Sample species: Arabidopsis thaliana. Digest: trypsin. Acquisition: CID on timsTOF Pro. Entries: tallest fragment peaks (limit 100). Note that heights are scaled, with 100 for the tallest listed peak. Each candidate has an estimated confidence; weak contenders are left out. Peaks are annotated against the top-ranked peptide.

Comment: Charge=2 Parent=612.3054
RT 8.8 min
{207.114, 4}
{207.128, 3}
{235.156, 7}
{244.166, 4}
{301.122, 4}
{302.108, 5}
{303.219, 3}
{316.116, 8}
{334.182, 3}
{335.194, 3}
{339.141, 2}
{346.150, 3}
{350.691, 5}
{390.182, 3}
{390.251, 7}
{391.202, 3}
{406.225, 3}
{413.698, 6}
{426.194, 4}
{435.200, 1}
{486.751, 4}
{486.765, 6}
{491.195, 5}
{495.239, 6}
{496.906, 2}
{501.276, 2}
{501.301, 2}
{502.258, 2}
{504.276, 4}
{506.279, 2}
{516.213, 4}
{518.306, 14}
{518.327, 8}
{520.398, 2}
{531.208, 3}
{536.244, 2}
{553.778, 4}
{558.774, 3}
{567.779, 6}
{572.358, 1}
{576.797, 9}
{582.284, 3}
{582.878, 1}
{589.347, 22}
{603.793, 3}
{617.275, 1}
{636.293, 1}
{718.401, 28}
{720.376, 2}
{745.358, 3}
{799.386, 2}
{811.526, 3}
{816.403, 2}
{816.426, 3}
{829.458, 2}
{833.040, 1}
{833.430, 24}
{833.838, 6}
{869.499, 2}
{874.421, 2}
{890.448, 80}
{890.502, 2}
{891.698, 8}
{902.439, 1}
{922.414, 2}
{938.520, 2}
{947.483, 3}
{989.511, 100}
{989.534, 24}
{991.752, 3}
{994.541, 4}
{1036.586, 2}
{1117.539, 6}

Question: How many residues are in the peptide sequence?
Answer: The peptide has 11 residues.

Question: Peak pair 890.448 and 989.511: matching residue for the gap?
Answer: The interval measures 99.063 and matches valine (V), residue mass 99.068.

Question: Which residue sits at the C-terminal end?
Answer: Residue: arginine (R).

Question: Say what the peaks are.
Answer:
* 303.219 = y2
* 390.251 = y3
* 518.306 = y4
* 589.347 = y5
* 718.401 = y6
* 833.430 = y7
* 890.448 = y8
* 989.511 = y9
* 576.797 = y10++
* 334.182 = b3
* 391.202 = b4
* 501.276 = y4-NH3
* 350.691 = y6-H2O++
* 816.403 = y7-NH3
* 486.751 = y9-NH3++
* 567.779 = y10-H2O++
* 617.275 = b6-H2O
* 207.114 = a2
* 603.793 = precursor-NH3++
* 316.116 = DEA internal

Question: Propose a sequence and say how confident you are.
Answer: {"AYVGDEAQSKR": 0.99}

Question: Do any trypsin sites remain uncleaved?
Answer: The peptide has 1, after K10.

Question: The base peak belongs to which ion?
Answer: m/z 989.511, ion y9, the last 9 residues (VGDEAQSKR), charge 1+.